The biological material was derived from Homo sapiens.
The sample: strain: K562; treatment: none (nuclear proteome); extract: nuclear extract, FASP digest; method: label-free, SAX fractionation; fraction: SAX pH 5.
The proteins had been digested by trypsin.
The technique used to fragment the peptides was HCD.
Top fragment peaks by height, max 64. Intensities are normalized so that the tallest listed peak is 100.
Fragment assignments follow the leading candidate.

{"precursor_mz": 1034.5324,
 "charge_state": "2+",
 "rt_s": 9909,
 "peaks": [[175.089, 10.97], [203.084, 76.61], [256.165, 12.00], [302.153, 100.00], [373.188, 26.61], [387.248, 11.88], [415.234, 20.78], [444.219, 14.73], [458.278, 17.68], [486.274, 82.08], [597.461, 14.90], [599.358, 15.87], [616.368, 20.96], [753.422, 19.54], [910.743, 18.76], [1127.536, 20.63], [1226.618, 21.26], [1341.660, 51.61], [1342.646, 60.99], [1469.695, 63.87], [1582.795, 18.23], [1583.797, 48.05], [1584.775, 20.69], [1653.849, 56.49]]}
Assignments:
- y5, 616.368
- y6, 753.422
- y9, 1127.536
- y10, 1226.618
- y11, 1341.660
- y12, 1469.695
- y13, 1582.795
- y14, 1653.849
- b2, 203.084
- b3, 302.153
- b4, 415.234
- b5, 486.274
- b6, 599.358
- a2, 175.089
- a5, 458.278
Best hit: AMVLALQDVNMEHLENLK
Match probability: 0.99
PTMs: none; Formula: C89H150N24O28S2; Calculated mass: 2067.0493 Da; Precursor error: +0.5 ppm; Explained intensity: 72%; Bond coverage: 10 of 17; Order taken from the database: A1-M2, N10-E12, L14-K18